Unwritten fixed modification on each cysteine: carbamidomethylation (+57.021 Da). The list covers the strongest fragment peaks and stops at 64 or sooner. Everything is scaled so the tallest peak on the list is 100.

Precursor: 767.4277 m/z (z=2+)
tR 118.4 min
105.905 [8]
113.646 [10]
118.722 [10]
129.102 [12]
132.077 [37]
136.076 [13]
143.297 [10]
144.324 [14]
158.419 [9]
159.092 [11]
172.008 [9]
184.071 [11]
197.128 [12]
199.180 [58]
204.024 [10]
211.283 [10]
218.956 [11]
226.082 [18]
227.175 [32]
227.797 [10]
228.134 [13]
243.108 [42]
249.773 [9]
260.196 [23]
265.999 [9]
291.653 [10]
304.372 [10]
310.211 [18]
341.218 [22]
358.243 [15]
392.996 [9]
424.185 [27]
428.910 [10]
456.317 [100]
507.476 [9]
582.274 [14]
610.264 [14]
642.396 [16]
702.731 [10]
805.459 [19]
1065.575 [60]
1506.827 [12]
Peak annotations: 129.102: y1-H2O, 136.076: imm(Y), 159.092: imm(W), 197.128: internal PV, 199.180: a2, 227.175: b2, 228.134: internal LN, 243.108: internal NQ, 260.196: y2, 310.211: internal PVI, 341.218: b3, 424.185: internal PYY, 456.317: y4, 610.264: internal PYYW, 642.396: y5, 805.459: y6, 1065.575: y8
Top candidate: LLNQPYYWPVIK, probability 99%
Theoretical neutral mass: 1532.8391 Da | Precursor error: +1.1 ppm | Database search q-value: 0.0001 | Protein: Junction plakoglobin a (JUP, A0A671TTF4) | Residues: 475-486 | Species: Sparus aurata

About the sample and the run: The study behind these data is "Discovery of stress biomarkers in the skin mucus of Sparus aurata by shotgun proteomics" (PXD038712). The origin of the sample is Sparus aurata. Conditions of this sample: material: skin mucus; treatment: hypoxia. Proteins were subjected to digestion with trypsin. Instrument for these spectra: Q Exactive.